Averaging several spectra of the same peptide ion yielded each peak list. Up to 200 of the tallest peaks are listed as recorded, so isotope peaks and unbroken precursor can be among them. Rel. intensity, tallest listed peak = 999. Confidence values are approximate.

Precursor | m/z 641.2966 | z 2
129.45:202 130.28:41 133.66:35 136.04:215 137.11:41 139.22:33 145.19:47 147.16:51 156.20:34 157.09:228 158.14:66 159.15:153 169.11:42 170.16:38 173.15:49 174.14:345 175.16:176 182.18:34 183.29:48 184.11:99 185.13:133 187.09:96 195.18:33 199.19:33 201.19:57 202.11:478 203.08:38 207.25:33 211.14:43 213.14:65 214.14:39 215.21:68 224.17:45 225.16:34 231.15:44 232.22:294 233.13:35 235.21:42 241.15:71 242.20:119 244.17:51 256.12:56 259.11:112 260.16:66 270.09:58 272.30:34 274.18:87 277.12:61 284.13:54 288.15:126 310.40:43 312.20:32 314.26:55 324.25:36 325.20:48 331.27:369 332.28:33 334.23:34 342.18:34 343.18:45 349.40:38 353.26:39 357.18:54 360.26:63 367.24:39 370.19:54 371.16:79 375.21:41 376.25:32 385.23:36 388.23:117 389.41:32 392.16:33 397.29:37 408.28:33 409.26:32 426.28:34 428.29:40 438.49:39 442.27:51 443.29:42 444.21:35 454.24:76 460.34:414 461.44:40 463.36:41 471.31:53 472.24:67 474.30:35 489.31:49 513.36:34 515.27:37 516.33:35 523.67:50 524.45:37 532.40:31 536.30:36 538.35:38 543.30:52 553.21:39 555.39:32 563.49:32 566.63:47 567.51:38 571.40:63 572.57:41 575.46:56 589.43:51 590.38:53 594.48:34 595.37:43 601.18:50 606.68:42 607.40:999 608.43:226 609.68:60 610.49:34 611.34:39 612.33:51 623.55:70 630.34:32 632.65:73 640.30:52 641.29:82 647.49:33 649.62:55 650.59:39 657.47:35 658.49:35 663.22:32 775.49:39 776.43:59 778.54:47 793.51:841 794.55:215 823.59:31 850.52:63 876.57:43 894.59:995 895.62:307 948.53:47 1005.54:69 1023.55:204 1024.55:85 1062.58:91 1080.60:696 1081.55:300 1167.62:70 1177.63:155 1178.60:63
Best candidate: NSGETWFEVGR
Certainty: 0.99
PTMs: none | Bonds covered: 10 of 10 | Order not shown by the fragments: none
Peak labels: y5 at 607.40 | y7 at 894.59 | y6 at 793.51 | y9 at 1080.60 | b2 at 202.11 | y4 at 460.34 | y3 at 331.27 | a2 at 174.14 | y7 13C at 895.62 | y9 13C at 1081.55 | y2 at 232.22 | y1-H2O at 157.09 | y5 13C at 608.43 | y6 13C at 794.55 | y8 at 1023.55 | y1 at 175.16 | imm W at 159.15 | b2-NH3 at 185.13 | b3-NH3 at 242.20 | b4 at 388.23 | b3 at 259.11 | b2-H2O at 184.11 | y9-H2O at 1062.58 | y8 13C at 1024.55 | b4-NH3 at 371.16 | b3-H2O at 241.15 | y10 at 1167.62 | y8-H2O at 1005.54 | y2-NH3 at 215.21 | b5-NH3 at 472.24 | a4 at 360.26 | y6-NH3 at 776.43 | y3-NH3 at 314.26 | b4-H2O at 370.19 | y5-NH3 at 590.38 | b5-H2O at 471.31 | y5-H2O at 589.43 | y4-H2O at 442.27 | b5 at 489.31 | a3 at 231.15 | y4 13C at 461.44 | y6-H2O at 775.49 | b4 13C at 389.41

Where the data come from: Taxon: Zea mays. The fragments were produced by HCD. MS2 resolution: low (0.5 m/z tolerance).